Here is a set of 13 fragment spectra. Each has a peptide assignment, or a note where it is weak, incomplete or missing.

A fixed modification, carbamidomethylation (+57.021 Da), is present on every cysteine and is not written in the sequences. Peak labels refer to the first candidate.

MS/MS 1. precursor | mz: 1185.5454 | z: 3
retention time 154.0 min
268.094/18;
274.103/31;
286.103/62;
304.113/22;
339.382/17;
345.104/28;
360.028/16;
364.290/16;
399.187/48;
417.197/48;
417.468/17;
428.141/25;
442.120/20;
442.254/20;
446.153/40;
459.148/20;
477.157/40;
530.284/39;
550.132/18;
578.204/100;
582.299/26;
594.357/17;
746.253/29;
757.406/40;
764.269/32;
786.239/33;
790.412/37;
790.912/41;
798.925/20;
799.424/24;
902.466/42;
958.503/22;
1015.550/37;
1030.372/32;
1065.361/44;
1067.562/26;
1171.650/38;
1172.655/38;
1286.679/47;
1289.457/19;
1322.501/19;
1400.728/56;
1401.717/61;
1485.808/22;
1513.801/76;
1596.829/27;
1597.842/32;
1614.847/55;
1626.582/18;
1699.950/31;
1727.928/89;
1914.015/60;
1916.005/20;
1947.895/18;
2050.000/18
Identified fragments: y5 at 477.157; y6 at 578.204; y8 at 764.269; y11 at 1065.361; b3 at 304.113; b4 at 417.197; b5 at 530.284; b8 at 902.466; b9 at 1015.550; b10 at 1171.650; b11 at 1286.679; b12 at 1400.728; b13 at 1513.801; b13^2 at 757.406; b14 at 1614.847; b15 at 1727.928; y5-H2O at 459.148; y8-H2O at 746.253; y13-H2O at 1289.457; b3-H2O at 286.103; b4-H2O at 399.187; b14-H2O at 1596.829; b14-H2O^2 at 798.925; b14-NH3^2 at 799.424; a13 at 1485.808; a15 at 1699.950; internal TGD at 274.103; internal GDGD at 345.104; b10+i at 1172.655; b14-H2O+i at 1597.842
Potential peptides:
- DSTLIMQLLRDNLTLW(ox)TSENQGDEGETGDGDN via the M+1 peak, probability 90%
Calculated monoisotopic mass: 3552.5798 Da
Intensity explained: 65%

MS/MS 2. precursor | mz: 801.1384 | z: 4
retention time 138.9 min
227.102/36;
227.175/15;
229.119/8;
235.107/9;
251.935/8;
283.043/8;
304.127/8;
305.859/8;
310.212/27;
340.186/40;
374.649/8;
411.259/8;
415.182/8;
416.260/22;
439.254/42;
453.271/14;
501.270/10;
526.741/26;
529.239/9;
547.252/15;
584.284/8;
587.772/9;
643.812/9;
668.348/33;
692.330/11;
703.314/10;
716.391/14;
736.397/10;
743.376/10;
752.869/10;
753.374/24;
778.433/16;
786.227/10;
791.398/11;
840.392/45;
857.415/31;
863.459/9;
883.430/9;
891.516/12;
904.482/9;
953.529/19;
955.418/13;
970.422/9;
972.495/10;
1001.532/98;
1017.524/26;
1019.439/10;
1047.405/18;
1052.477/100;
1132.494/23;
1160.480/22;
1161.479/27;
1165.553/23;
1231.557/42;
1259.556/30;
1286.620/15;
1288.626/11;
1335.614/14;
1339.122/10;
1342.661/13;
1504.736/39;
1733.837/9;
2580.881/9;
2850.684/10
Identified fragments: y3 at 416.260; y5 at 668.348; y7 at 840.392; y8 at 955.418; y9 at 1052.477; y9^2 at 526.741; y10 at 1165.553; y13 at 1504.736; y13^2 at 752.869; b2 at 235.107; b9 at 1047.405; b10 at 1160.480; b11 at 1259.556; b3-H2O at 304.127; a10 at 1132.494; a11 at 1231.557; internal IVP at 310.212; internal PEI at 340.186; internal PIVE at 439.254; internal PEIL at 453.271; b10+i at 1161.479
Potential peptides:
- YASICQ(-nh3)M(ox)HGIVPIVEPEILPDGDHDLQR, probability 35%
- something else, probability 65%

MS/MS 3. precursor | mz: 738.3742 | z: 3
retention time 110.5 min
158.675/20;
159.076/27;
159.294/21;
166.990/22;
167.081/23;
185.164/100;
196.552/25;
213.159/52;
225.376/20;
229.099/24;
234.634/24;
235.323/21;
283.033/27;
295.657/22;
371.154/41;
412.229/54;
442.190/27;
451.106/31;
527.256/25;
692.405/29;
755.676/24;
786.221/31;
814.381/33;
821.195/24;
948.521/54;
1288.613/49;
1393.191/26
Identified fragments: y3 at 412.229; y4 at 527.256; y7 at 814.381; y11 at 1288.613; b2 at 213.159; a2 at 185.164; internal PSAD at 371.154; internal PSADA at 442.190
Potential peptides:
- VIISAPSADAPMFVMGVN(deam)HQK, probability 90%
Calculated monoisotopic mass: 2212.1020 Da
Intensity explained: 44%
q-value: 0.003

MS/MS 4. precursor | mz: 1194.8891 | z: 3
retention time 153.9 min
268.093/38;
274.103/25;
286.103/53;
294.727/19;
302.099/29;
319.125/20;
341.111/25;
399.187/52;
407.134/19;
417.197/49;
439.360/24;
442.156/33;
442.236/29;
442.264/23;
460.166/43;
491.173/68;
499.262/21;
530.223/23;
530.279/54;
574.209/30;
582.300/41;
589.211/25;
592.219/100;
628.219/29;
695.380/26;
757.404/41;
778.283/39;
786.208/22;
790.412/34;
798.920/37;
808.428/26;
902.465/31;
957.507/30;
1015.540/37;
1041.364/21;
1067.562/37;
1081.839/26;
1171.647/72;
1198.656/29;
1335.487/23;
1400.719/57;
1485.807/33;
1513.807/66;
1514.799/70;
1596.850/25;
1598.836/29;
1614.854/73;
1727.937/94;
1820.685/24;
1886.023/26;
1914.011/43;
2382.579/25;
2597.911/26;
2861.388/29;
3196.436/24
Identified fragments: y3 at 319.125; y5 at 491.173; y6 at 592.219; y8 at 778.283; y13 at 1335.487; b4 at 417.197; b5 at 530.279; b8 at 902.465; b9 at 1015.540; b10 at 1171.647; b12 at 1400.719; b13 at 1513.807; b13^2 at 757.404; b14 at 1614.854; b15 at 1727.937; b25 at 2861.388; y3-NH3 at 302.099; y6-H2O at 574.209; b3-H2O at 286.103; b4-H2O at 399.187; b14-H2O at 1596.850; b14-H2O^2 at 798.920; a13 at 1485.807; internal TGD at 274.103; internal NLTL at 442.264; internal LRDN at 499.262; b13+i at 1514.799
Potential peptides:
- DSTLIMQLLRDNLTLW(ox)TSENQADEGETGDGEN via the M+1 peak, probability 90%
Calculated monoisotopic mass: 3580.6111 Da
Intensity explained: 61%

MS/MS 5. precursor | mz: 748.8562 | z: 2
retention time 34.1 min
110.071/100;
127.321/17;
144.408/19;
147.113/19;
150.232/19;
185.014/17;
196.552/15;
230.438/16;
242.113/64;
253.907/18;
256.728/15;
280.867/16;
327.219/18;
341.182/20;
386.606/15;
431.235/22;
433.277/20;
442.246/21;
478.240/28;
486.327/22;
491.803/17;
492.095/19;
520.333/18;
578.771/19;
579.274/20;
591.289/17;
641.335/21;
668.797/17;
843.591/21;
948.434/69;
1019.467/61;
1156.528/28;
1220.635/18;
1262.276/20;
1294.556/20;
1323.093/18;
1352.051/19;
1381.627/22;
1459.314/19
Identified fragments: y4 at 431.235; y9 at 948.434; y10 at 1019.467; y11 at 1156.528; y11^2 at 578.771; b2 at 242.113; b3 at 341.182; b4 at 478.240; y6-H2O at 641.335; immonium H at 110.071; y11^2+i at 579.274
Potential peptides:
- (fo)-NVVHASDSVEGAQR, probability 35%
- something else, probability 65%

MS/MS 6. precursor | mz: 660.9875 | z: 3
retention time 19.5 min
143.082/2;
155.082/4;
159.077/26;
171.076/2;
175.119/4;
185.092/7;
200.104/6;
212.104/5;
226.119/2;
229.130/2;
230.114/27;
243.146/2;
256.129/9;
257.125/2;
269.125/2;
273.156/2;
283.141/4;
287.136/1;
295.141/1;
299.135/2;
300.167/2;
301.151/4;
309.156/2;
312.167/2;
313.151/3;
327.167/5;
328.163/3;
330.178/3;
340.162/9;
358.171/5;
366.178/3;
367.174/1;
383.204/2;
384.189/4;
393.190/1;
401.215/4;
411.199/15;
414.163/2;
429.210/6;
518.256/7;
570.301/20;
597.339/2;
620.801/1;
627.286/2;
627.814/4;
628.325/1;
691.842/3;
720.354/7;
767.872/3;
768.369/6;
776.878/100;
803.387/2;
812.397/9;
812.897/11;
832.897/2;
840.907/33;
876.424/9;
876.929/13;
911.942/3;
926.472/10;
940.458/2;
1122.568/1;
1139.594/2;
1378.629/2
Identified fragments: y1 at 175.119; y7^2 at 330.178; y10 at 926.472; y12 at 1139.594; y12^2 at 570.301; y13^2 at 627.814; y14^2 at 691.842; y15^2 at 720.354; y16^2 at 776.878; y17^2 at 812.397; y18^2 at 840.907; y19^2 at 876.424; y20^2 at 911.942; y21^2 at 940.458; b2 at 159.077; b3 at 230.114; b4 at 301.151; b5 at 358.171; b6 at 429.210; y2-NH3 at 229.130; y12-NH3 at 1122.568; y16-H2O^2 at 767.872; y16-NH3^2 at 768.369; y17-H2O^2 at 803.387; b3-H2O at 212.104; b4-H2O at 283.141; b5-H2O at 340.162; b6-H2O at 411.199; a4 at 273.156; a6 at 401.215; internal AA at 143.082; internal GP at 155.082; internal P(ox)G at 171.076; internal AP(ox) at 185.092; internal GAA at 200.104; internal GAAG at 257.125; internal P(ox)GQ at 299.135; internal AGAP(ox) at 313.151; internal P(ox)GQD at 414.163; internal P(ox)GQDGR at 627.286; y17^2+i at 812.897; y19^2+i at 876.929
Potential peptides:
- TGAAGAP(ox)GQDGRP(ox)GPP(ox)GSVGAR, probability 70%
- TGAAGAP(ox)GQDGRPGP(ox)P(ox)GSVGAR, probability 5%
- something else, probability 25%
These differ only in where the modification sits.

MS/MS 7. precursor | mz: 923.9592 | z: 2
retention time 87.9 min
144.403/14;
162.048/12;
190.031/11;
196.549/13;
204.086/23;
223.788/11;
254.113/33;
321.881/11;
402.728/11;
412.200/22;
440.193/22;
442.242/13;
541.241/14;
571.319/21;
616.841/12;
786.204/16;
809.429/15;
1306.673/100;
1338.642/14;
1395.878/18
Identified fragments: y5 at 571.319; y7 at 809.429; y12 at 1306.673; b3 at 254.113; b4 at 440.193; b5 at 541.241; a4 at 412.200
Potential peptides:
- (fo)-AGPWTPEATVTHPEAVR, probability 40%
- something else, probability 60%

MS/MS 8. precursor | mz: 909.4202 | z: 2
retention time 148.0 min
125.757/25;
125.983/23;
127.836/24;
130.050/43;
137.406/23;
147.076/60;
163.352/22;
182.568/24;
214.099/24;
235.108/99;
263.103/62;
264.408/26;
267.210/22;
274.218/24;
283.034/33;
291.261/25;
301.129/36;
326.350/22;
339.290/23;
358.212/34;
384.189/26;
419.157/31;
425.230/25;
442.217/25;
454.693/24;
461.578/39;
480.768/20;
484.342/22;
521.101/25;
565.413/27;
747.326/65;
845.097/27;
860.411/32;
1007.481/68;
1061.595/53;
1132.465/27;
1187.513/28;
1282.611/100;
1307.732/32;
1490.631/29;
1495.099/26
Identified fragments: y1 at 147.076; y6 at 747.326; y7 at 860.411; y8 at 1007.481; y10 at 1282.611; b2 at 263.103; y1-NH3 at 130.050; b4-H2O at 419.157; a2 at 235.108
Potential peptides:
- DFSSVFQFLREEEGQ, probability 90%
Calculated monoisotopic mass: 1816.8268 Da
Intensity explained: 39%
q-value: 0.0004

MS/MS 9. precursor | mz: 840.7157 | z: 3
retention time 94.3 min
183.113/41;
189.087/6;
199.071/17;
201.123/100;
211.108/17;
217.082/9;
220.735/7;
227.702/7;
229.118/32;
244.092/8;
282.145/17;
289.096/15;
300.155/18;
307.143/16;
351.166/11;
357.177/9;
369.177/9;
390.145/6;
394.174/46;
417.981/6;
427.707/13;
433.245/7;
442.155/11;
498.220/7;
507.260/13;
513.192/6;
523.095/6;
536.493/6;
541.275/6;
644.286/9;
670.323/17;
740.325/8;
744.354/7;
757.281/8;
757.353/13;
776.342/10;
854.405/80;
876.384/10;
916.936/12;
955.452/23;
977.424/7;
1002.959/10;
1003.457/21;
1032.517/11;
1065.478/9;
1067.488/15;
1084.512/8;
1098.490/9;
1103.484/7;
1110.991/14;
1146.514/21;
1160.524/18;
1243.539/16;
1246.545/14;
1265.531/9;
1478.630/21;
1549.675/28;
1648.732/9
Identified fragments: nothing assigned
Potential peptides: unknown

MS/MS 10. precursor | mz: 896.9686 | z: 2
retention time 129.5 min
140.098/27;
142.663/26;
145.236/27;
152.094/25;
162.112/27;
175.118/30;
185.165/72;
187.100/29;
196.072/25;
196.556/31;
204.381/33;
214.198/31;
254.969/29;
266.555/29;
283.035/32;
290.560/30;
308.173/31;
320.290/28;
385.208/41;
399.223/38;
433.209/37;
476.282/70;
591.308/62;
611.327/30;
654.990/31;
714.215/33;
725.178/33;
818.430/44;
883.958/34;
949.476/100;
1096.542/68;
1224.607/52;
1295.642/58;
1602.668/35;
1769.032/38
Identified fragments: y1 at 175.118; y4 at 476.282; y5 at 591.308; y7 at 818.430; y8 at 949.476; y9 at 1096.542; y10 at 1224.607; y11 at 1295.642; b4 at 385.208; a2 at 185.165
Potential peptides:
- IVGDLAQFMVQN(deam)SLTR, probability 99%
Calculated monoisotopic mass: 1791.9189 Da
Intensity explained: 44%
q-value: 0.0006

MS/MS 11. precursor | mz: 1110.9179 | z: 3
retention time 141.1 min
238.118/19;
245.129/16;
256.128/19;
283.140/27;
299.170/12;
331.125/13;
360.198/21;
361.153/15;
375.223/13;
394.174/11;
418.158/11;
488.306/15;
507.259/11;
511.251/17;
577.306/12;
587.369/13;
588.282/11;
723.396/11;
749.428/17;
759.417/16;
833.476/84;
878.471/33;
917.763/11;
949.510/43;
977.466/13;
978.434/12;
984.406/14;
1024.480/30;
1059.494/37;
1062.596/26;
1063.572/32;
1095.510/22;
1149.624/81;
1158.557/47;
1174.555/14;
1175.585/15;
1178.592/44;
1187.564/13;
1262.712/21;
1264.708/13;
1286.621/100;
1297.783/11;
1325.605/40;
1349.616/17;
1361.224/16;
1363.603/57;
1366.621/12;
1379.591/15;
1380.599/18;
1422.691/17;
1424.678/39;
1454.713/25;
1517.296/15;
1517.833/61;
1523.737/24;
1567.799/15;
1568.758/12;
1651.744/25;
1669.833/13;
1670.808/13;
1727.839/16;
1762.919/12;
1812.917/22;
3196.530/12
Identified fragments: y3 at 360.198; y6 at 749.428; y6^2 at 375.223; y7 at 878.471; y8 at 949.510; y9 at 1062.596; y10 at 1149.624; y11 at 1262.712; y14 at 1517.833; y14^2 at 759.417; y17 at 1762.919; b3 at 299.170; b14 at 1454.713; b15 at 1567.799; b18 at 1812.917; internal SPA-H2O at 238.118; internal SPA at 256.128; internal ANP at 283.140
Potential peptides:
- IANPVDGSTDRQVTITGSPASISLAEYLINAR via the M+1 peak, probability 90%
Calculated monoisotopic mass: 3328.7263 Da
Intensity explained: 32%
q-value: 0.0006

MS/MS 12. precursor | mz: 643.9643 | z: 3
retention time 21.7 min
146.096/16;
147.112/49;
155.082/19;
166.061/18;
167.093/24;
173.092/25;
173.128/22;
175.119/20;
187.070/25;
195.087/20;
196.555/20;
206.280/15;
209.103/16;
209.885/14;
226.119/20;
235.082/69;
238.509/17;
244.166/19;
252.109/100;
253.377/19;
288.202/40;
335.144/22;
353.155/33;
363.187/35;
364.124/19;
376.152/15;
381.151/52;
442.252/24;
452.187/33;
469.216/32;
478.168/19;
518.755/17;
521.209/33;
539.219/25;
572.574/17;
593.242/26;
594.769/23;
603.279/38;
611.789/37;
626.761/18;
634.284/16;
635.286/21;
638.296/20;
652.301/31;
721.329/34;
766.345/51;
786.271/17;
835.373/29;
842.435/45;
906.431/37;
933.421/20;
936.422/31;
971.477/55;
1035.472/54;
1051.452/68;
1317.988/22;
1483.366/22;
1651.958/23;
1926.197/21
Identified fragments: y1 at 147.112; y3 at 363.187; y5 at 593.242; y6 at 721.329; y7 at 835.373; y8 at 936.422; y9 at 1051.452; b2 at 187.070; b4 at 381.151; b5 at 452.187; b6 at 539.219; b7 at 652.301; b8 at 766.345; y3-H2O^2 at 173.092; b4-NH3 at 364.124; b6-H2O at 521.209; a4 at 353.155
Potential peptides:
- AN(deam)GHASINIDTNKDDTDK, probability 95%
Calculated monoisotopic mass: 1928.8712 Da
Intensity explained: 35%
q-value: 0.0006

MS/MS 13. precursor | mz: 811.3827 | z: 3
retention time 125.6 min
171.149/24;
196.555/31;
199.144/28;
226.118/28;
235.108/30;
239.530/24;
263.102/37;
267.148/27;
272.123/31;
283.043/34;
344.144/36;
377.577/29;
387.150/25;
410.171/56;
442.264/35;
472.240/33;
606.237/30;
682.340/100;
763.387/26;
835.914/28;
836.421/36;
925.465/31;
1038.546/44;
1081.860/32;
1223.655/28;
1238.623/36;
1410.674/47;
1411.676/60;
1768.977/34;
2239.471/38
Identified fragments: y6 at 682.340; y8 at 925.465; y9 at 1038.546; y11 at 1238.623; y13 at 1410.674; y15^2 at 835.914; b3 at 272.123; b4 at 387.150; internal DDL at 344.144; internal DFF at 410.171; y15^2+i at 836.421; y13+i at 1411.676
Potential peptides:
- GVDDLDFFIGDEAIDKPSYSTK, probability 90%
Calculated monoisotopic mass: 2431.1431 Da
Intensity explained: 49%
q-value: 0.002

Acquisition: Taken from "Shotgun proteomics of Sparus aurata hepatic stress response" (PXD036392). Biological source: Sparus aurata. The peptides come from proteins digested with trypsin. Data were collected on Q Exactive.